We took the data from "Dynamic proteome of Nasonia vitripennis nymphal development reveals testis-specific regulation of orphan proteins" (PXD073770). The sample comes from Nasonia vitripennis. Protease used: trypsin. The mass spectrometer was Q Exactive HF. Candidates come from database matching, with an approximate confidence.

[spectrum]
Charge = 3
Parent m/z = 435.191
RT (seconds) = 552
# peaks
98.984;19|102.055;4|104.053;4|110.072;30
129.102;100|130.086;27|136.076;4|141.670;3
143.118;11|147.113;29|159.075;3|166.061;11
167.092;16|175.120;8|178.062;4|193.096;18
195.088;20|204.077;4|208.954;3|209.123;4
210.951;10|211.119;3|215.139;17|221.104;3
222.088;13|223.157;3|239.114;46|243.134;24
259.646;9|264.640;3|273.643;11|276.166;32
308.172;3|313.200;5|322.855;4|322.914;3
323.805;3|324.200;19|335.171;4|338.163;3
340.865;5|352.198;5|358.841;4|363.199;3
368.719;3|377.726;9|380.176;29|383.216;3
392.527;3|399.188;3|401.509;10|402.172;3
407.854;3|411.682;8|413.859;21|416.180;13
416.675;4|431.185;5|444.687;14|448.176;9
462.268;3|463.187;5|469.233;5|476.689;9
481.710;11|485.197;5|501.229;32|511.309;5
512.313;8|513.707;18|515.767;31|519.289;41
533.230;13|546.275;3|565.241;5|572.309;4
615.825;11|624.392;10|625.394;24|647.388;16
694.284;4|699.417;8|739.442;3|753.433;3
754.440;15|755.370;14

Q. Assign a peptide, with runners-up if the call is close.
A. THLGHEM(ox)M(ox)GMK (prob. 95%)

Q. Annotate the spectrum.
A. 147.113 (y1+ +K) | 335.171 (y3+ +GM) | 448.176 (y7++) | 476.689 (y8++ +G) | 533.230 (y9++ +L) | 401.509 (y10+++ +H) | 239.114 (b2+ +TH) | 352.198 (b3+ +L) | 546.275 (b5+ +GH) | 273.643 (b5++) | 338.163 (b6++ +E) | 411.682 (b7++ +M(ox)) | 485.197 (b8++ +M(ox)) | 513.707 (b9++ +G) | 129.102 (y1-H2O+) | 130.086 (y1-NH3+) | 416.180 (y7-CH4SO++) | 444.687 (y8-CH4SO++) | 501.229 (y9-CH4SO++) | 221.104 (b2-H2O+) | 264.640 (b5-H2O++) | 211.119 (a2+) | 324.200 (a3+) | 413.859 (precursor-CH4SO+++) | 308.172 (internal HLG) | 102.055 (immonium E) | 104.053 (immonium M) | 110.072 (immonium H)